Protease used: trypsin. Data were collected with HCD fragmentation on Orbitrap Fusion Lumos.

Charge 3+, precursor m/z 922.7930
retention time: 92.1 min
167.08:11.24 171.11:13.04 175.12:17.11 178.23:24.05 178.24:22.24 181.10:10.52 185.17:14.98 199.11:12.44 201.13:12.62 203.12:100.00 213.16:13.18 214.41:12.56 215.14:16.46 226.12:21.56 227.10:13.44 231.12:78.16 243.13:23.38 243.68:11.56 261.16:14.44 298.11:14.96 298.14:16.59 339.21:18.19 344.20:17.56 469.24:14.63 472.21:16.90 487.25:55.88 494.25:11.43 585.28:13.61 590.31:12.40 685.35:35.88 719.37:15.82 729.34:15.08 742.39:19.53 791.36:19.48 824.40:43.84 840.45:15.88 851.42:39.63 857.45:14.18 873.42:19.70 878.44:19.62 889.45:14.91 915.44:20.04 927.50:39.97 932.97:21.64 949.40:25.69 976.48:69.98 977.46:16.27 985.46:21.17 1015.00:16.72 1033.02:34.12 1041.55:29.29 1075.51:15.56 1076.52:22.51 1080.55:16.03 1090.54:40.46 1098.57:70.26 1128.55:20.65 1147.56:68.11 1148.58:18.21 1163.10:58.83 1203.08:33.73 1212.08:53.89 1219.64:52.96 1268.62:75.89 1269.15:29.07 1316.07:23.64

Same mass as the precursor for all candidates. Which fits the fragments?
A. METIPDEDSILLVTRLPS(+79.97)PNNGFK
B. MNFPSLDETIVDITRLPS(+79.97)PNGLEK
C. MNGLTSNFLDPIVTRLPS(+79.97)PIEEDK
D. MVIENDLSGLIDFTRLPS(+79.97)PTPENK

D. Matched b and y ions by option: 1 for A, 0 for B, 0 for C and 14 for D.

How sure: 95%
Assignments:
GL internal: 171.11
VI-CO internal: 185.17
LS internal: 201.13
a(2): 203.12
VI internal: 213.16
IE-CO internal: 215.14
PE internal: 227.10
b(2): 231.12
IE internal: 243.13
y(2): 261.16
b(3): 344.20
y(4)-H2O: 469.24
IEND internal: 472.21
y(4): 487.25
y(6): 685.35
y(13)-H3PO4++: 742.39
y(13)++: 791.36
y(8)-H3PO4: 851.42
y(17)-H3PO4++: 927.50
y(16)++: 932.97
y(8): 949.40
y(17)++: 976.48
y(18)++: 1033.02
y(19)-H3PO4++: 1041.55
y(19)++: 1090.54
y(20)-H3PO4++: 1098.57
y(20)++: 1147.56
y(21)-H3PO4++: 1163.10
y(21)-H2O++: 1203.08
y(21)++: 1212.08
y(22)-H3PO4++: 1219.64
y(22)++: 1268.62